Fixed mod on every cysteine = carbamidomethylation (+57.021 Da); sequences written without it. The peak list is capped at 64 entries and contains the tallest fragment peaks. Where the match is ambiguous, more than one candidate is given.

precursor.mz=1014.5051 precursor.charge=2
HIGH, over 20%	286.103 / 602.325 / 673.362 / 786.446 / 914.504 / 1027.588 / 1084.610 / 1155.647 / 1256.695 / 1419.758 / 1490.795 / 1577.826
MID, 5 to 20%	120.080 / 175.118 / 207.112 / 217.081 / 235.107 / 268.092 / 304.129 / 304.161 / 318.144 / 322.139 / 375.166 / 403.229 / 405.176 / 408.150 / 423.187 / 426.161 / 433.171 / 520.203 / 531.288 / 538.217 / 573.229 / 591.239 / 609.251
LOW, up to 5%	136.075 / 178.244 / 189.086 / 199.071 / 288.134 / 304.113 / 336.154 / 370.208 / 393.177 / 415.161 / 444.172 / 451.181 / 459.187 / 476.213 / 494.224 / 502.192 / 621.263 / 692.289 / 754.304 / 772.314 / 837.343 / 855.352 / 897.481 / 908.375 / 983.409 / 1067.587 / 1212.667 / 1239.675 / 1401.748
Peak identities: 175.12 = y1; 304.16 = y2; 403.23 = y3; 531.29 = y4; 602.33 = y5; 673.36 = y6; 786.45 = y7; 914.50 = y8; 1027.59 = y9; 1084.61 = y10; 1155.65 = y11; 1256.70 = y12; 1419.76 = y13; 1490.80 = y14; 1577.83 = y15; 217.08 = b2; 304.11 = b3; 451.18 = b4; 538.22 = b5; 609.25 = b6; 772.31 = b7; 897.48 = y8-NH3; 1067.59 = y10-NH3; 1239.68 = y12-NH3; 1401.75 = y13-H2O; 199.07 = b2-H2O; 286.10 = b3-H2O; 433.17 = b4-H2O; 520.20 = b5-H2O; 591.24 = b6-H2O; 754.30 = b7-H2O; 855.35 = b8-H2O; 983.41 = b10-H2O; 189.09 = a2; 423.19 = a4; 207.11 = internal SF-CO; 235.11 = internal SF; 304.13 = internal SFS-H2O; 318.14 = internal TSF-H2O; 322.14 = internal SFS; 336.15 = internal TSF; 370.21 = internal AGLQ; 393.18 = internal SFSA; 120.08 = immonium F; 136.08 = immonium Y
Candidates, best first: {"DTSFSAYTAGLQIAAQVER": 0.99}
Calculated monoisotopic mass: 2026.9960 Da; Precursor error: -0.2 ppm; Bonds covered: 17 of 18; Observed mass: 2026.996 Da

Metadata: The biological source of the sample is Prevotella intermedia ATCC 25611 = DSM 20706. Sample details: strain: ATCC 25611. Proteins were cut into peptides with trypsin. Measured on Orbitrap Fusion Lumos.